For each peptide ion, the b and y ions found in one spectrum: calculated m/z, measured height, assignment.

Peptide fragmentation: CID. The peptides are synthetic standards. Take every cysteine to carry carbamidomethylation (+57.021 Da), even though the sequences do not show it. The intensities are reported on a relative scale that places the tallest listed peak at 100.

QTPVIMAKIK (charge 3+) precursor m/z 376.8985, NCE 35
```text
147.113 (9) y1
194.650 (1) y3 2+
230.114 (15) b2
230.168 (15) y4 2+
260.197 (8) y2
295.688 (53) y5 2+
327.166 (11) b3
352.230 (44) y6 2+
388.292 (13) y3
401.765 (9) y7 2+
426.235 (9) b4
435.249 (10) b8 2+
450.291 (100) y8 2+
459.329 (61) y4
491.791 (16) b9 2+
500.815 (13) y9 2+
539.319 (7) b5
590.369 (51) y5
670.359 (1) b6
703.453 (5) y6
741.396 (1) b7
802.522 (1) y7
869.491 (1) b8
```

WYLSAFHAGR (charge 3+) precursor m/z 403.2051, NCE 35
```text
116.574 (1) y2 2+
175.119 (1) y1
220.622 (6) y4 2+
232.140 (2) y2
294.156 (5) y5 2+
303.178 (8) y3
329.675 (7) y6 2+
350.150 (14) b2
373.191 (21) y7 2+
429.733 (100) y8 2+
440.236 (4) y4
453.219 (1) b7 2+
463.234 (2) b3
511.264 (45) y9 2+
517.248 (1) b9 2+
550.266 (1) b4
587.305 (2) y5
621.303 (1) b5
658.342 (1) y6
745.374 (5) y7
768.372 (1) b6
858.458 (1) y8
1033.489 (1) b9
```

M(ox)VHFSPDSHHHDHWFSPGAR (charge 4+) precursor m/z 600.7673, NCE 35
```text
175.119 (1) y1
200.619 (2) y4 2+
244.135 (1) y5 2+
246.156 (1) y2
247.111 (1) b2
266.123 (1) b4 2+
303.178 (2) y3
352.152 (1) b9 3+
358.165 (2) b6 2+
358.170 (2) y9 3+
384.170 (4) b3
397.838 (1) b10 3+
400.230 (21) y4
410.709 (6) y7 2+
443.524 (3) b11 3+
449.543 (2) y11 3+
459.195 (1) b8 2+
479.238 (16) y8 2+
487.262 (41) y5
495.229 (5) y12 3+
524.240 (100) y13 3+
527.553 (14) b13 3+
527.724 (14) b9 2+
531.238 (5) b4
589.580 (31) b14 3+
594.933 (5) y15 3+
596.254 (1) b10 2+
605.281 (4) y10 2+
618.270 (8) b5
623.944 (7) y16 3+
634.331 (41) y6
638.602 (12) b15 3+
664.783 (8) b11 2+
672.966 (10) y17 3+
673.810 (15) y11 2+
715.323 (2) b6
718.971 (30) b18 3+
722.297 (16) b12 2+
742.340 (4) y12 2+
742.650 (4) b19 3+
751.676 (2) y19 3+
785.856 (4) y13 2+
790.826 (42) b13 2+
820.410 (9) y7
830.350 (32) b7
843.369 (1) y14 2+
883.866 (1) b14 2+
891.896 (2) y15 2+
917.382 (2) b8
935.412 (2) y16 2+
957.400 (3) b15 2+
957.469 (3) y8
1000.916 (1) b16 2+
1008.946 (1) y17 2+
1049.442 (1) b17 2+
1054.441 (3) b9
1072.496 (1) y9
1077.475 (1) y18 2+
1113.472 (1) b19 2+
1191.500 (1) b10
1328.559 (1) b11
```

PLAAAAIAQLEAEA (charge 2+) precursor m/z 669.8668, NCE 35
```text
211.144 (1) b2
219.098 (2) y2
282.181 (5) b3
290.135 (5) y3
353.218 (4) b4
419.177 (7) y4
424.255 (9) b5
495.293 (27) b6
532.261 (17) y5
608.377 (100) b7
660.320 (36) y6
679.414 (13) b8
731.357 (62) y7
807.472 (22) b9
844.441 (13) y8
915.478 (8) y9
920.556 (17) b10
986.515 (3) y10
1049.599 (19) b11
1057.552 (4) y11
1120.636 (24) b12
1249.679 (1) b13
```

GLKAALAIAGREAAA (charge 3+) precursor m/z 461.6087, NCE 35
```text
161.092 (7) y2
171.113 (1) b2
221.145 (1) b5 2+
232.129 (1) y3
259.140 (1) y5 2+
277.687 (1) b6 2+
287.651 (1) y6 2+
299.208 (2) b3
313.205 (3) b7 2+
323.169 (19) y7 2+
361.172 (6) y4
369.747 (20) b8 2+
370.245 (12) b4
379.711 (7) y8 2+
405.266 (75) b9 2+
415.230 (3) y9 2+
433.777 (4) b10 2+
441.282 (3) b5
507.291 (1) y11 2+
511.827 (5) b11 2+
517.273 (2) y5
554.366 (2) b6
574.294 (45) y6
576.348 (6) b12 2+
611.867 (70) b13 2+
625.403 (19) b7
645.331 (21) y7
647.385 (100) b14 2+
663.399 (1) y14 2+
738.487 (12) b8
758.416 (1) y8
809.524 (1) b9
829.453 (1) y9
```

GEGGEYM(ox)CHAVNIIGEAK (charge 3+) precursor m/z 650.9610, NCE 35
```text
187.071 (2) b2
218.150 (2) y2
244.093 (2) b3
259.153 (1) y5 2+
301.114 (1) b4
347.193 (1) y3
404.214 (4) y4
422.250 (1) y8 2+
430.157 (2) b5
457.769 (1) y9 2+
517.298 (3) y5
519.176 (2) b9 2+
593.220 (2) b6
604.229 (5) b11 2+
606.314 (6) y11 2+
661.250 (1) b12 2+
679.831 (7) y12 2+
717.792 (3) b13 2+
740.256 (1) b7
744.425 (5) y7
761.363 (28) y13 2+
774.334 (1) b14 2+
802.845 (1) b15 2+
825.884 (8) y14 2+
843.493 (3) y8
854.395 (5) y15 2+
867.367 (6) b16 2+
882.906 (100) y16 2+
900.286 (1) b8
902.885 (1) b17 2+
914.531 (1) y9
947.427 (1) y17 2+
1037.345 (1) b9
1051.589 (1) y10
1108.382 (1) b10
1434.578 (1) b13
```